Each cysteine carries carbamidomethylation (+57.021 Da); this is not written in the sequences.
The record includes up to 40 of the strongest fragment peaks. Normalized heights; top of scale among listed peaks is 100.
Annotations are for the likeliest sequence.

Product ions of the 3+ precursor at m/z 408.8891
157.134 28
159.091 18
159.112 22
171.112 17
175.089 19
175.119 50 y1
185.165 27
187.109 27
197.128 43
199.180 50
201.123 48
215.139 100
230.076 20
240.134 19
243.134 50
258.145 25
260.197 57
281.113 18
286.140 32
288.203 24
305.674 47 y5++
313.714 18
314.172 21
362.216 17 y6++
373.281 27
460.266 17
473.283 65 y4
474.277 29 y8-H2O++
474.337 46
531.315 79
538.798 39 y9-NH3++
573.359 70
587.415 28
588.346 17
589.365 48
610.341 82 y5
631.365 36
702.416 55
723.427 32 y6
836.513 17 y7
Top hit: MQELIHNIAR
Estimated confidence: near certain
Also possible: none
PTMs: none
Elemental formula: C52H89N17O15S
Mass error: +0.8 ppm
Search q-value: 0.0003
Protein match: ATP synthase subunit beta (atpD, O67828)
Position in protein: 173-182
Order not fixed by the main ion series: M1-E3, N7-A9

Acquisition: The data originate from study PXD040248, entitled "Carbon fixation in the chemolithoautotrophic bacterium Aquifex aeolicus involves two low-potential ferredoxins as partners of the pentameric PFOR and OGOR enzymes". Origin (species): Aquifex aeolicus. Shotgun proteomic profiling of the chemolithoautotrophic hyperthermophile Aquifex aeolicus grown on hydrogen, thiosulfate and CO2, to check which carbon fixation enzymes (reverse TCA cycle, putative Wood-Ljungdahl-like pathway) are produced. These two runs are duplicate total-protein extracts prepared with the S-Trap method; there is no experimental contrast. Sample details: strain: VF5; material: cells; medium: SME mineral medium with thiosulfate under H2/CO2; time: late exponential phase; extract: total protein extract (5% SDS), S-Trap digestion. The peptides result from digestion with trypsin. How were the spectra acquired? On Q Exactive, using HCD.